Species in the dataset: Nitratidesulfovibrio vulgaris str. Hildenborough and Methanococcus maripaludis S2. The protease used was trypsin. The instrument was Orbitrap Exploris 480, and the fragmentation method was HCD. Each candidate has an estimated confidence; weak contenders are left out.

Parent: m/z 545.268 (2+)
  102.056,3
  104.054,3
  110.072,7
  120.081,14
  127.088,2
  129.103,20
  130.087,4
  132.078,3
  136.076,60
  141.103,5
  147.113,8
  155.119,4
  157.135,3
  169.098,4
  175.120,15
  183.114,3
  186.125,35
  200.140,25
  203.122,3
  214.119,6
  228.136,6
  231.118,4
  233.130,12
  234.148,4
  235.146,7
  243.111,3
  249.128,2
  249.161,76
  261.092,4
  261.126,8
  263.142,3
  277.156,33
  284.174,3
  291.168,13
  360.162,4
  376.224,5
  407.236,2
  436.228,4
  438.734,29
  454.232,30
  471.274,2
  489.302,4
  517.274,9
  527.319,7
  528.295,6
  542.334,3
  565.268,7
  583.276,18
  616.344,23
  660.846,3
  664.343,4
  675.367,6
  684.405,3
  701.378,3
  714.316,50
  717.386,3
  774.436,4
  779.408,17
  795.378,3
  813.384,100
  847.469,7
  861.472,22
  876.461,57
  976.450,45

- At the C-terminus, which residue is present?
  Residue: lysine (K).

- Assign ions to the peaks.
  102.056: immonium E, 104.054: immonium M, 129.103: y1-H2O, 130.087: y1-NH3, 136.076: immonium Y, 147.113: y1, 203.122: internal VM-CO, 231.118: internal VM, 234.148: y2, 235.146: internal YV-CO, 249.161: a2, 261.092: internal ME, 263.142: internal YV, 277.156: b2, 291.168: y3, 360.162: internal VME, 376.224: b3, 454.232: y4, 565.268: y5-H2O, 583.276: y5, 714.316: y6, 795.378: y7-H2O, 813.384: y7, 976.450: y8

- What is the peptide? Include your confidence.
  {"IYVMEYGSK": "confident"}
Apparently also in the isolation window: NVPYVLNDR (2+, m/z 545.29): 175.120: y1, 214.119: b2, 517.274: y4, 616.344: y5, 779.408: y6, 876.461: y7